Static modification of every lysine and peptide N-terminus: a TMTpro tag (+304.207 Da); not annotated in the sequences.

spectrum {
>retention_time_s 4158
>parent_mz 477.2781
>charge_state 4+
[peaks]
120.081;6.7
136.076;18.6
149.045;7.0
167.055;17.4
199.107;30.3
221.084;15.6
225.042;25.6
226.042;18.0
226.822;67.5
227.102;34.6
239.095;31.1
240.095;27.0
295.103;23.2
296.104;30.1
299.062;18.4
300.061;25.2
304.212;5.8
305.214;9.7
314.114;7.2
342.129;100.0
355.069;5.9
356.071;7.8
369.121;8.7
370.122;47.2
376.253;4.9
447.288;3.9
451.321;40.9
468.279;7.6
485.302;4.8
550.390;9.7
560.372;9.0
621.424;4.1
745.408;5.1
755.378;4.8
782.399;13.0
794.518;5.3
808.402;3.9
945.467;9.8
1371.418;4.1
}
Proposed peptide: YQGEYVAGLAVK (confidence 0.90)
Mods: only the fixed ones
Formula: C76[13C]14H142N16[15N]4O24
Calculated mass: 1905.0857 Da
Error: -1.3 ppm
Neutral mass: 1905.083 Da
Residues the ladder does not order: Q2-E4, V6-L9
Peak identities: y(1)+ = 451.321 | y(2)+ = 550.390 | y(3)+ = 621.424 | b(1)+ = 468.279 | b(4)+ = 782.399 | b(5)+ = 945.467 | imm. Y = 136.076 | tag ion = 305.214

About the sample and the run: The proteins were cleaved with trypsin. For these measurements the instrument was Orbitrap Fusion Lumos.